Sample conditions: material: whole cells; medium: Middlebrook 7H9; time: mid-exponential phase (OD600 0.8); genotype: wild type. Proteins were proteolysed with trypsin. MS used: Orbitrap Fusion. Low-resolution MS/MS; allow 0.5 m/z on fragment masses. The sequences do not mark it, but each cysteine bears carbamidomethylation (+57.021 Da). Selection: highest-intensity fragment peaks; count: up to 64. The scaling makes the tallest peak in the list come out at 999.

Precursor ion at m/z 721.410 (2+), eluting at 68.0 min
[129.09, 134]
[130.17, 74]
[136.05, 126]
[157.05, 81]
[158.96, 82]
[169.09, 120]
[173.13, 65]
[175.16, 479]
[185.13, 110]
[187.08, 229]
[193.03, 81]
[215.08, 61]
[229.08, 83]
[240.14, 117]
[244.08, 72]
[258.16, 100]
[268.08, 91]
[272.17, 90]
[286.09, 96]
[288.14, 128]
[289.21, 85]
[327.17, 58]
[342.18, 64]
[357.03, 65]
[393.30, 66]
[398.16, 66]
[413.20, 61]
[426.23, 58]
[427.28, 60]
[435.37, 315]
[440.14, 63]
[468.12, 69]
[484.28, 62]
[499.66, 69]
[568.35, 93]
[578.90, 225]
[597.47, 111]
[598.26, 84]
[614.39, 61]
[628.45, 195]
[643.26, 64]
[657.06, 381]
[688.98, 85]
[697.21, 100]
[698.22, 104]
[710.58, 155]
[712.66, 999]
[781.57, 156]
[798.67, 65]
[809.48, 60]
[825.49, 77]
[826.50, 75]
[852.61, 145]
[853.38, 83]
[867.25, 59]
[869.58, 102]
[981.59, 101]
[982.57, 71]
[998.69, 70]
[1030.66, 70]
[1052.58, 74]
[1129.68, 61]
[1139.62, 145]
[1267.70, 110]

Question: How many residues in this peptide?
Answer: Residue count: 14.

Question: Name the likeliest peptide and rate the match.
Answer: EGVSAEAALGLLRR
Confidence: 99%

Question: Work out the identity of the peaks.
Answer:
ion	m/z
y1-18	157.05
a2	158.96
b2-18	169.09
y1	175.16
b2	187.08
a3	258.16
b3-18	268.08
b3	286.09
b5-18	426.23
y3-17	427.28
y8^2	435.37
y11^2	578.90
y5-17	597.47
y5	614.39
y12^2	628.45
y13^2	657.06
prec-18^2	712.66
y7-17	781.57
y7	798.67
y8-17	852.61
y8	869.58
y9-17	981.59
y9-17 iso1	982.57
y9	998.69
y10-17	1052.58
y11-17	1139.62
b13	1267.70

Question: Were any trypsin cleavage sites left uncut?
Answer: Cleavage was missed after R13, for a total of 1.

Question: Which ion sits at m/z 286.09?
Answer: m/z 286.09 is assigned as b3, that is, the first 3 residues (EGV), charge 1+.

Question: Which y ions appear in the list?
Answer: y1, y5, y7, y8, y9, y11, y12 and y13.